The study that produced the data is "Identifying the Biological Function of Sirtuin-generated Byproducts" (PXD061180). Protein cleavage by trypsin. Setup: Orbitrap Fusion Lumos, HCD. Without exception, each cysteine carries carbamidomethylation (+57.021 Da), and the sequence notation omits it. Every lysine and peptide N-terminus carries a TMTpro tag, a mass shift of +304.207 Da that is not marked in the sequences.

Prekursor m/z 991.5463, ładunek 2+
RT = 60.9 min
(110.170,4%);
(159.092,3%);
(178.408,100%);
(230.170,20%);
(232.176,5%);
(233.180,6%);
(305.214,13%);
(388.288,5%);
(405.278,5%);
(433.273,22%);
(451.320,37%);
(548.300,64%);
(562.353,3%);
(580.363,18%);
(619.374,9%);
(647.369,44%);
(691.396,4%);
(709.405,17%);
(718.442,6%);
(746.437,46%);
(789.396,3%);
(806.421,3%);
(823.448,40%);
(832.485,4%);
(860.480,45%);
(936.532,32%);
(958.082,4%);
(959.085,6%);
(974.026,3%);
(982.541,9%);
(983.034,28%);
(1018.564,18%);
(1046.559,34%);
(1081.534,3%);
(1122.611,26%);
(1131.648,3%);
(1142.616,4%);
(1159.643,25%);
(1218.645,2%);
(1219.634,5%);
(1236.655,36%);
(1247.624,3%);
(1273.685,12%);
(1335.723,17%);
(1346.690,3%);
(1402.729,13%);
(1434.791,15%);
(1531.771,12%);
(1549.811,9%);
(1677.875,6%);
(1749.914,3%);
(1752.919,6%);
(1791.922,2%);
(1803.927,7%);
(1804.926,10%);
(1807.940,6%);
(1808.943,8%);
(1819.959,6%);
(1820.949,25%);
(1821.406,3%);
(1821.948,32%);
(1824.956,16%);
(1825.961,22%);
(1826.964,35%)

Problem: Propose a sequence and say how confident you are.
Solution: QDVVNWLNEEK [secure, 99%]

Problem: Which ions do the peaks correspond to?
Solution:
451.32  y1 +K
580.36  y2 +E
709.41  y3 +E
823.45  y4 +N
936.53  y5 +L
1122.61  y6 +W
1236.66  y7 +N
1335.72  y8 +V
1434.79  y9 +V
1549.81  y10 +D
433.27  b1 +Q
548.30  b2 +D
647.37  b3 +V
746.44  b4 +V
860.48  b5 +N
1046.56  b6 +W
1159.64  b7 +L
1273.69  b8 +N
1402.73  b9 +E
1531.77  b10 +E
562.35  y2-H2O
691.40  y3-H2O
806.42  y4-NH3
1218.65  y7-H2O
1219.63  y7-NH3
1142.62  b7-NH3
405.28  a1
619.37  a3
718.44  a4
832.49  a5
1018.56  a6
1131.65  a7
982.54  precursor-H2O²⁺
983.03  precursor-NH3²⁺
159.09  Imm-W
305.21  intact tag